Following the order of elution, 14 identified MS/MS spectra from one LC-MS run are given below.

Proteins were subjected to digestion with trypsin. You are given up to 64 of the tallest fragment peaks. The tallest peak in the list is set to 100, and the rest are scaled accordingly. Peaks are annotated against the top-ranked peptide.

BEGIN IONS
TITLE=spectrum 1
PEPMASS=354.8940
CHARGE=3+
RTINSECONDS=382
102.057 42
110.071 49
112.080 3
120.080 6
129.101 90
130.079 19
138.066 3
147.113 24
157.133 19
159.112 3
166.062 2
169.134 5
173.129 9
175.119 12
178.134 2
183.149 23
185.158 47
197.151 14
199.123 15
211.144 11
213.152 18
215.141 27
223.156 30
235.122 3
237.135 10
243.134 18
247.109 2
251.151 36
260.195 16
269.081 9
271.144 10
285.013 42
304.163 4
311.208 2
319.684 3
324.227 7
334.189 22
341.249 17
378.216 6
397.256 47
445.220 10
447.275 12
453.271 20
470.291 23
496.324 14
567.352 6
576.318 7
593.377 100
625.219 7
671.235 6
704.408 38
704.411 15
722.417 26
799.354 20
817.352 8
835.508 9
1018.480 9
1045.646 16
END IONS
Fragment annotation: imm. H 110.071; y1-H2O 129.101; y1 147.113; b2-NH3 211.144; y2 260.195; b3-NH3 324.227; int(PVH) 334.189; b3 341.249; y3 397.256; int(PVHI) 447.275; b4-NH3 453.271; b4 470.291; y4 496.324; b5 567.352; y5 593.377; y6-H2O 704.408; y6 722.417; y7 835.508
Call: KVIEPVHIK (prob. 0.99)
Chemical formula: C50H87N13O12
Theoretical neutral mass: 1061.6597 Da
Neutral mass: 1061.660 Da

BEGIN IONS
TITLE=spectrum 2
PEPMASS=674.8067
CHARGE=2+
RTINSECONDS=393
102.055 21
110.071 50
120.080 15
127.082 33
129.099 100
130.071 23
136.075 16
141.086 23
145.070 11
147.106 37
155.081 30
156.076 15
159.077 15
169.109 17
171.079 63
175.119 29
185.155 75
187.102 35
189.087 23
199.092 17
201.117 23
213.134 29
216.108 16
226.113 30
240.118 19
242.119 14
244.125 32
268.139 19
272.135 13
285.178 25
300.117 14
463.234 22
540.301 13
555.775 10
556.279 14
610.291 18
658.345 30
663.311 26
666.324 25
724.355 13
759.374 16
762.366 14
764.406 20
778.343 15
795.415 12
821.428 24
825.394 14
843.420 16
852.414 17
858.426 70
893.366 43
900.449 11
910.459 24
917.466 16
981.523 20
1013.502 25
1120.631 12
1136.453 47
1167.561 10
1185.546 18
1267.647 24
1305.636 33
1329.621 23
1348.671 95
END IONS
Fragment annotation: imm. E 102.055; y2-NH3 244.125; y4 463.234; y6 663.311; y7 778.343; y8 893.366; y10 1136.453
Call: VINEDDAEAMNK (prob. 0.90)
Chemical formula: C54H89N15O23S
Theoretical neutral mass: 1347.5976 Da
Neutral mass: 1347.599 Da

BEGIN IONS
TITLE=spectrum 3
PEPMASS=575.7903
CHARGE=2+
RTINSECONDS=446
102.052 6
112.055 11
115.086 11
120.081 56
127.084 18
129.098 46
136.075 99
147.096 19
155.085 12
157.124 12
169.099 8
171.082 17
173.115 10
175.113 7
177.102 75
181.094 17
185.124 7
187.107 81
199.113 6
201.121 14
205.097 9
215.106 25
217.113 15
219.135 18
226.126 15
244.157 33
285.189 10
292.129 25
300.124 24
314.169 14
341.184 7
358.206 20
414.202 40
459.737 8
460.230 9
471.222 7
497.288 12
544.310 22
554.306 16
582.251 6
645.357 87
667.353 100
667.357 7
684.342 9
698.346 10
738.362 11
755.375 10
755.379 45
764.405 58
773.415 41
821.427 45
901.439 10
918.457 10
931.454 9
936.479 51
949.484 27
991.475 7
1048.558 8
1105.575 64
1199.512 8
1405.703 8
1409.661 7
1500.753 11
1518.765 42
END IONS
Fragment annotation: imm. Y 136.075; a2 187.107; y3-NH3 341.184; y3 358.206; y8-H2O++ 459.737; y8-NH3++ 460.230; y5 544.310; y6 645.357; y7 773.415; y8 936.479
Call: DVYQTSVNPK (prob. 0.99)
Chemical formula: C50H79N13O18
Theoretical neutral mass: 1149.5666 Da
Neutral mass: 1149.566 Da

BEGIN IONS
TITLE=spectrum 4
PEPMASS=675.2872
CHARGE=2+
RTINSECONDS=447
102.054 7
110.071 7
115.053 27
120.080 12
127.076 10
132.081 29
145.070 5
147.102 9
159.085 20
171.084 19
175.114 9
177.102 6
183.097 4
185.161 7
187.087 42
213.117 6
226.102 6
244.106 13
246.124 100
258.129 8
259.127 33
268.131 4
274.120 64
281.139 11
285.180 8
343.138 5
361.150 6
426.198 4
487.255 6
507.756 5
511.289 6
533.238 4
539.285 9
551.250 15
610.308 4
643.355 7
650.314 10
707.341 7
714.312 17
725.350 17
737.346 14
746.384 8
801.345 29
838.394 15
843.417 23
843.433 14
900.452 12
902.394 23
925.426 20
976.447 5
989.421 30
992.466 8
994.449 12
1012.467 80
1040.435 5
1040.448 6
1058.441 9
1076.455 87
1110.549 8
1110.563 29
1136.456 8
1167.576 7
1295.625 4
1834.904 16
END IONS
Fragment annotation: imm. E 102.054; a2 246.124; b2 274.120; b3-H2O 343.138; b3 361.150; y4-H2O 533.238; y4 551.250; y5-CH4SO 650.314; y5 714.312; y6-CH4SO 737.346; y6 801.345; y7-CH4SO 838.394; y7 902.394; y8-CH4SO 925.426; y8 989.421; y9-H2O 1058.441; y9 1076.455
Call: SWSSTSYEM(ox)QK (prob. 0.99)
Chemical formula: C57H84N14O22S
Theoretical neutral mass: 1348.5605 Da
Neutral mass: 1348.560 Da

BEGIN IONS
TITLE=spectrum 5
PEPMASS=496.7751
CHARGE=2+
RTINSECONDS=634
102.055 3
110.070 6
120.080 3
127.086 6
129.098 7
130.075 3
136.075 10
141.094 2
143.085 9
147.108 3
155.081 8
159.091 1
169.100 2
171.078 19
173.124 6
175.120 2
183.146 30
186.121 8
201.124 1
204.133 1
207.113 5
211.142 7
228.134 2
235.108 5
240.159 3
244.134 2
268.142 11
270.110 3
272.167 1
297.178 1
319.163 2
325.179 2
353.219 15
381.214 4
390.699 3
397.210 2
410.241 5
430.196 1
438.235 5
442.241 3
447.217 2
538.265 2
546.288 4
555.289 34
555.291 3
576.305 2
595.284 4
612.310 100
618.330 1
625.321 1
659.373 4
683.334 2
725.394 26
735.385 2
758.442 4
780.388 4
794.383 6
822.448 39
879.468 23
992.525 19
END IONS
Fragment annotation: imm. Y 136.075; y2 204.133; a2 207.113; b2 235.108; y3 319.163; y4-NH3 430.196; y4 447.217; y5 546.288; y6 659.373; y7 758.442
Call: YAVIVQDGK (prob. 0.90)
Chemical formula: C45H73N11O14
Theoretical neutral mass: 991.5338 Da
Neutral mass: 991.536 Da

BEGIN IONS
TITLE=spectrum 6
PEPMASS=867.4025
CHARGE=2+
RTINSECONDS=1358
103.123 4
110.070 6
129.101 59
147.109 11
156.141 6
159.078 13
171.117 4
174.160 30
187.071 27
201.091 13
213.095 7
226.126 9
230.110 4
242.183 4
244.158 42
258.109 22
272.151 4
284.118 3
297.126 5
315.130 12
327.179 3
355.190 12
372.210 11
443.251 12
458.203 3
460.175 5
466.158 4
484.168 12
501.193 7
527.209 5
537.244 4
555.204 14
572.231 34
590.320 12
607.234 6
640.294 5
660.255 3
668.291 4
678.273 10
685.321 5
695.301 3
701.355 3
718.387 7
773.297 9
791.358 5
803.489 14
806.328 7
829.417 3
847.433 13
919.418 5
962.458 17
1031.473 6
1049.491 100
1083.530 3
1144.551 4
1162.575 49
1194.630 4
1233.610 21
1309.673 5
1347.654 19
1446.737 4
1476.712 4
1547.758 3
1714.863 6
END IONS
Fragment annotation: y1-H2O 129.101; a2 159.078; b2 187.071; a3 230.110; b3 258.109; int(AEN) 315.130; b5-NH3 484.168; b5 501.193; b6-NH3 555.204; b6 572.231; b7-NH3 668.291; b7 685.321; y6-NH3 701.355; y6 718.387; y7-H2O 829.417; y7 847.433; y8 962.458; y9-H2O 1031.473; y9 1049.491; y10-H2O 1144.551; y10 1162.575; y11 1233.610; y12 1347.654; y13 1476.712
Call: DAAENAISDEQFAQPK (prob. 0.99)
Chemical formula: C73H112N20O29
Theoretical neutral mass: 1732.7904 Da
Neutral mass: 1732.790 Da

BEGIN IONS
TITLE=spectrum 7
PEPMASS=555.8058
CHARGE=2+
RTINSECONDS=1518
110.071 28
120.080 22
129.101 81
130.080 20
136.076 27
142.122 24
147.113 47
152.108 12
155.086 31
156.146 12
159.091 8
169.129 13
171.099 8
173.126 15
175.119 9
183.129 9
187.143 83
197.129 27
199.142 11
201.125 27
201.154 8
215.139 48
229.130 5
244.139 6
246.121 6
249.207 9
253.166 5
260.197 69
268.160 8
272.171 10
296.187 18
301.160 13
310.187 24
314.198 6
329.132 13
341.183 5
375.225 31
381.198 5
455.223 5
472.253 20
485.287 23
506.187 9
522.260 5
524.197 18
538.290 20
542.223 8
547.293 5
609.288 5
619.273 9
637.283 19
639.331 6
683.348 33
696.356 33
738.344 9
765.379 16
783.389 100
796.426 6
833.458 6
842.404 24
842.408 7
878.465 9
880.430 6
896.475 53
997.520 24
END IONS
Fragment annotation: y1-H2O 129.101; imm. Y 136.076; y1 147.113; a2 187.143; b2-H2O 197.129; int(IS) 201.125; b2 215.139; y2 260.197; y3 375.225; y4 538.290; p-NH3++ 547.293; y5 639.331; y6 696.356; y7-H2O 765.379; y7 783.389; y8-H2O 878.465; y8 896.475; y9 997.520
Call: LTISGTYDLK (prob. 0.99)
Chemical formula: C50H83N11O17
Theoretical neutral mass: 1109.5968 Da
Neutral mass: 1109.597 Da

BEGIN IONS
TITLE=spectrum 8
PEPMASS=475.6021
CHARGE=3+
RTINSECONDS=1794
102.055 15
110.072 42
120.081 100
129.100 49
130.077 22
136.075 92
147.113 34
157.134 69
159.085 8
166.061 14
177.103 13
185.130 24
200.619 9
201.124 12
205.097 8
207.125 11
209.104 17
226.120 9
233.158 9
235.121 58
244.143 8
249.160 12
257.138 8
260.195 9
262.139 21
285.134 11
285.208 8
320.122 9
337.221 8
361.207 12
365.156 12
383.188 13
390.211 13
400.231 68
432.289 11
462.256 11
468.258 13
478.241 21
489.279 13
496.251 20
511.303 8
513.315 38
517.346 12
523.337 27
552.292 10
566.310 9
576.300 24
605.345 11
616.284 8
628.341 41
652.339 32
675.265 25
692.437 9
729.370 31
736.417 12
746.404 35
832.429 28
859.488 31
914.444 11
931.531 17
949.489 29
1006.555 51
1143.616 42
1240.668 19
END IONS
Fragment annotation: imm. H 110.072; imm. F 120.081; y1 147.113; a2 157.134; b2 185.130; y2 262.139; y3 361.207; y4 462.256; int(PHFIG) 552.292; b5 566.310; y5 576.300; y7-NH3 729.370; b7 736.417; y7 746.404; y8 859.488; y9 1006.555; y10 1143.616; y11 1240.668
Call: LAPHFIGLNTVDK (prob. 0.99)
Chemical formula: C66H105N17O18
Theoretical neutral mass: 1423.7823 Da
Neutral mass: 1423.784 Da
Probable second peptide in the scan: AHSSIVGFDLPQR (3+), giving b2 209.104; y3 400.231; b5 496.251; y4 513.315; y5 628.341; b7 652.339; y7 832.429

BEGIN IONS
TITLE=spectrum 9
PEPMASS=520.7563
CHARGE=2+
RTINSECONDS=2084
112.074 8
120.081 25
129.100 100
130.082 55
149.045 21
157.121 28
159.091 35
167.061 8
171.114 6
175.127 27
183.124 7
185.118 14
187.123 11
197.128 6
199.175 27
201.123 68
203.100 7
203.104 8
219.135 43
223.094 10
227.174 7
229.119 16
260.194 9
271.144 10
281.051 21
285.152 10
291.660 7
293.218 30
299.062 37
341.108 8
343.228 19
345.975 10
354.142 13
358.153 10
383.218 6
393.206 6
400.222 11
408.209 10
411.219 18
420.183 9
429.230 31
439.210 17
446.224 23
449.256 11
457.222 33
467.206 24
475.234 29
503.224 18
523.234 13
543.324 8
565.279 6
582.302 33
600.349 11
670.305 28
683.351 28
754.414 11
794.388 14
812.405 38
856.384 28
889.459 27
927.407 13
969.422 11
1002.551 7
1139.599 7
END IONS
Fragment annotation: imm. F 120.081; imm. W 159.091; y4 408.209; y7-NH3++ 420.183; y5 523.234; y6 670.305; y7 856.384
Call: LAWFDSSSK (prob. 0.90)
Chemical formula: C48H69N11O15
Theoretical neutral mass: 1039.4975 Da
Neutral mass: 1039.498 Da

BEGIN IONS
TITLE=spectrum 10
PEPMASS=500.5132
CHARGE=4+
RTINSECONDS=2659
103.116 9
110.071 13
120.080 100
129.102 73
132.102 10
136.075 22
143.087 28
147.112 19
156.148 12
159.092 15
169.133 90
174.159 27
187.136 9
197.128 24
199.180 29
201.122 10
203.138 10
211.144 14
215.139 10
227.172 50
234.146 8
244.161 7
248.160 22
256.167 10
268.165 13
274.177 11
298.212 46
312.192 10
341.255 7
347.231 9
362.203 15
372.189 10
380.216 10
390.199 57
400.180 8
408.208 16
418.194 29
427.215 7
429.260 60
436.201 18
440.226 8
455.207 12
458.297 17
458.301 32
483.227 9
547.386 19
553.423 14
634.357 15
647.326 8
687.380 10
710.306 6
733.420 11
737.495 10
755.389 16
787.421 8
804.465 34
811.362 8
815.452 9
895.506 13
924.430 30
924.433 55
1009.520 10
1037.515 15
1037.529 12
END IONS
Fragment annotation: imm. H 110.071; imm. F 120.080; y1-H2O 129.102; imm. Y 136.075; y1 147.112; b2-H2O 197.128; b2 215.139; y2 248.160; int(PLT) 312.192; y4 458.297; b6 647.326; y7 815.452; b8 924.433; a9 1009.520; b9 1037.515
Call: ITHAHSYNLFEDLPLTK (prob. 0.99)
Chemical formula: C92H139N23O27
Theoretical neutral mass: 1998.0211 Da
Neutral mass: 1998.024 Da

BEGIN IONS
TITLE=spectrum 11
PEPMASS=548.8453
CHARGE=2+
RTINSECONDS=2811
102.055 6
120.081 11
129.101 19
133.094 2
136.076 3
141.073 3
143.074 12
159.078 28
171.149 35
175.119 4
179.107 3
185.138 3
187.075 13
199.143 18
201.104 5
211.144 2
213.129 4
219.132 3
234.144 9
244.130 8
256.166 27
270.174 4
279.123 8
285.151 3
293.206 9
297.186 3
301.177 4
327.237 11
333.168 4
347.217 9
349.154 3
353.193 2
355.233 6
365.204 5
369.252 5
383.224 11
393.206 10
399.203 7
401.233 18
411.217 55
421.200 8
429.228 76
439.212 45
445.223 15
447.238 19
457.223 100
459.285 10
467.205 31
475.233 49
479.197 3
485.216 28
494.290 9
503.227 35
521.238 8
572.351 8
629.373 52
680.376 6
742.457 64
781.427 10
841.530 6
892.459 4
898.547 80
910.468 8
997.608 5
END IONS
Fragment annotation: a2 171.149; y1 175.119; b2 199.143; b3 256.166; a4 327.237; b4 355.233; int(VGVL) 369.252; y6 572.351; y7 629.373; y8 742.457; y9 841.530; y10 898.547; y11 997.608
Call: VVGVLGLGGIGR (prob. 0.99)
Chemical formula: C49H89N15O13
Theoretical neutral mass: 1095.6764 Da
Neutral mass: 1095.676 Da

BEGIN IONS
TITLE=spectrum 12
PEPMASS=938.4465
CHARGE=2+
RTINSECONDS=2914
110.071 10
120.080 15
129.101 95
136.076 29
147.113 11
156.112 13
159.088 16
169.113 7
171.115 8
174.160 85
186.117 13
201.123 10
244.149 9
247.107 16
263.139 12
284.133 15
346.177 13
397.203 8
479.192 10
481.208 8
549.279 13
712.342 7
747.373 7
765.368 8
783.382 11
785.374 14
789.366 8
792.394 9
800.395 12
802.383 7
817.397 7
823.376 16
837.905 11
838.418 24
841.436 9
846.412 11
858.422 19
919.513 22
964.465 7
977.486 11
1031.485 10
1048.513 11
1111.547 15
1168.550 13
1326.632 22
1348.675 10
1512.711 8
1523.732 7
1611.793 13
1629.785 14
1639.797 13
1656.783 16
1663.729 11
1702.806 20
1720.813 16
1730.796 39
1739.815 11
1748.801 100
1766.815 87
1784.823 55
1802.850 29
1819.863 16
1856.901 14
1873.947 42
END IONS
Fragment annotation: y1-H2O 129.101; imm. Y 136.076; y1 147.113; b2-H2O 247.107; b3-H2O 346.177; b6 765.368; y10 1111.547; y12 1326.632; y13 1512.711; y14 1611.793
Call: YTVWSQDGQYVALMSK (prob. 0.90)
Chemical formula: C85H126N20O26S
Theoretical neutral mass: 1874.8873 Da
Neutral mass: 1874.878 Da

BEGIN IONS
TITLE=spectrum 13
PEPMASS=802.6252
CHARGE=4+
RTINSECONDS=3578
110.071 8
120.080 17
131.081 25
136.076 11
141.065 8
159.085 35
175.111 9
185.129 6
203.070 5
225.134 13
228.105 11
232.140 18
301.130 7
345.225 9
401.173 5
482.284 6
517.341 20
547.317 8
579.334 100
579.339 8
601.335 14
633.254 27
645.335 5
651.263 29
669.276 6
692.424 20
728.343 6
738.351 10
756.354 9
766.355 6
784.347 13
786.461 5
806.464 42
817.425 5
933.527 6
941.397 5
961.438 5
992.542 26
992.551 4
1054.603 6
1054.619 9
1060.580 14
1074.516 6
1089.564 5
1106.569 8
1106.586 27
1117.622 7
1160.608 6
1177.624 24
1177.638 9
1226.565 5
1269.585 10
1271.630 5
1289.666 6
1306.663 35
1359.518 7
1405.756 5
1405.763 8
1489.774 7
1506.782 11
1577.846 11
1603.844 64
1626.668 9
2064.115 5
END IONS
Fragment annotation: imm. H 110.071; imm. F 120.080; a2 131.081; imm. Y 136.076; b2-H2O 141.065; y2 232.140; y3 345.225; y4 482.284; y5 579.339; y6 692.424; y7 806.464; y8 992.542; y9-NH3 1089.564; y9 1106.586; y10 1177.624; y11 1306.663; y13 1506.782
Call: GTSDDTFYDHYSQLATVEANWNLPHLGR (prob. 0.90)
Chemical formula: C142H203N39O47
Theoretical neutral mass: 3206.4694 Da
Neutral mass: 3206.472 Da

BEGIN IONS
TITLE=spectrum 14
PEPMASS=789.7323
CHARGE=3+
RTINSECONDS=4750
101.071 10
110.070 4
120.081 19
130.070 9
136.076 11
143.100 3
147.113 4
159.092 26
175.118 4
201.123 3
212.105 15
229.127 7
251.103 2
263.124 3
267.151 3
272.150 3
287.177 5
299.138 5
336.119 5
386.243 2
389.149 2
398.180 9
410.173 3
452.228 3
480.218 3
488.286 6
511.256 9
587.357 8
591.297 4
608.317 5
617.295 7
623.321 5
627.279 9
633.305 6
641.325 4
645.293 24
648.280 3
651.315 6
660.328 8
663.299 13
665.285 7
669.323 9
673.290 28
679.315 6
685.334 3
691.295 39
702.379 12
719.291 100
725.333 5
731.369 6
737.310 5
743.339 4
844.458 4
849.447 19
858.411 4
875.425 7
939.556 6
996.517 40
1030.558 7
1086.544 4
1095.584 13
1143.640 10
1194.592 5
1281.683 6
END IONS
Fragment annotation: imm. Q 101.071; imm. F 120.081; imm. Y 136.076; y1 147.113; imm. W 159.092; b3-H2O 299.138; int(PNW) 398.180; int(FFD) 410.173; b4 480.218; y4 488.286; y5 587.357; int(PLPNW) 608.317; y10++ 641.325; b6 665.285; y6 702.379; y7 849.447; b8-NH3 858.411; b8 875.425; y8 996.517; y9 1095.584; y10 1281.683
Call: STQYNAPLPNWVFFDVNNLK (prob. 0.99)
Chemical formula: C111H159N27O31
Theoretical neutral mass: 2366.1695 Da
Neutral mass: 2366.175 Da